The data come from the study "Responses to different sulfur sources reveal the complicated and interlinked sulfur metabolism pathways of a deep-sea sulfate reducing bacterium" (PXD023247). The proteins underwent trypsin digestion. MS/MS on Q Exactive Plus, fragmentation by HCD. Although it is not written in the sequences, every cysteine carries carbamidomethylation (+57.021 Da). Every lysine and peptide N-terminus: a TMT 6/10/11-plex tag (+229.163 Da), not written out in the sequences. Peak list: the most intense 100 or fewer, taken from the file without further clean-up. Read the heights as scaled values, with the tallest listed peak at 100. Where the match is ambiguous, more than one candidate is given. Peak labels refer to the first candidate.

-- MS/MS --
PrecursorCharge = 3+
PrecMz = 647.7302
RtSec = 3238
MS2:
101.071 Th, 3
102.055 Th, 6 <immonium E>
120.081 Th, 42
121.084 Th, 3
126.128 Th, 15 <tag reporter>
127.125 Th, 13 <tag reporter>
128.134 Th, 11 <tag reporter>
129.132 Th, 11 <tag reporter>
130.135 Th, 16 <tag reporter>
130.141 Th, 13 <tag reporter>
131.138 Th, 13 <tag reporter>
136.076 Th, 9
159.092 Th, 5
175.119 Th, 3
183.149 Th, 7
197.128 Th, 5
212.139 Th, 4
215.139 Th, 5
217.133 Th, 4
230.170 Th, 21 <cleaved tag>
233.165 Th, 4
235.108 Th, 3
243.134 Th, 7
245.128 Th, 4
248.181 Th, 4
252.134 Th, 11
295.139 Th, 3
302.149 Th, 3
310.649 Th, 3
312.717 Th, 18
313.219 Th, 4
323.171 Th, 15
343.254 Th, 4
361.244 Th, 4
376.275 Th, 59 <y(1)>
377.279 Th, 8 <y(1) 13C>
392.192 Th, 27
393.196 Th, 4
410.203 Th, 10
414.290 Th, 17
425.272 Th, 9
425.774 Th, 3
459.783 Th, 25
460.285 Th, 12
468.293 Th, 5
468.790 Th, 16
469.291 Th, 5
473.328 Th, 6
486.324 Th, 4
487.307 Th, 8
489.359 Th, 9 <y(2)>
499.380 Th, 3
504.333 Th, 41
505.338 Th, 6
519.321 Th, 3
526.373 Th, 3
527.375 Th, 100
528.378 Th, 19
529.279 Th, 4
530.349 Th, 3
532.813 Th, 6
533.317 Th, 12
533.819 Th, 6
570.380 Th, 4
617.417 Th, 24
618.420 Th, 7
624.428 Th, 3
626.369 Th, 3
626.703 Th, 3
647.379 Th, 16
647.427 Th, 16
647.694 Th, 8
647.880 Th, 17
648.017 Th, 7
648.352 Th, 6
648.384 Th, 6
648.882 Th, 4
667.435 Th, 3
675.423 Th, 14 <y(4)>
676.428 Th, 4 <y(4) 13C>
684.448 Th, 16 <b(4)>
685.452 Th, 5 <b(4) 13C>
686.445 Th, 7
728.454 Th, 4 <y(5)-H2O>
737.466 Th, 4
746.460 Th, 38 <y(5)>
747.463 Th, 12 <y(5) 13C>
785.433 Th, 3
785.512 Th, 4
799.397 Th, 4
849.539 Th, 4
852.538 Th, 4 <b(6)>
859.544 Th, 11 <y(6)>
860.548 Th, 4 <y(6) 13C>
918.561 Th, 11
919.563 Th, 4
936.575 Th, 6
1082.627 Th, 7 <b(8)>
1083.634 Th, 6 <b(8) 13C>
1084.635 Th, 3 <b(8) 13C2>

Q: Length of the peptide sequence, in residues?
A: Number of residues: 14.

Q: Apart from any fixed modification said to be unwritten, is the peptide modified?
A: No, none.

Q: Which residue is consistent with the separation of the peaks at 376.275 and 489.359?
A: The gap comes to 113.084. The residue that fits is leucine or isoleucine (L/I), residue mass 113.084.

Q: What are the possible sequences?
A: VIELPATEIAGELK
Estimated confidence: 99%

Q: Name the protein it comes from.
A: Oxidoreductase (DQK91_10930, A0A6P1ZK45), residues 108 to 121.

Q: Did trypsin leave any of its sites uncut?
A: None present.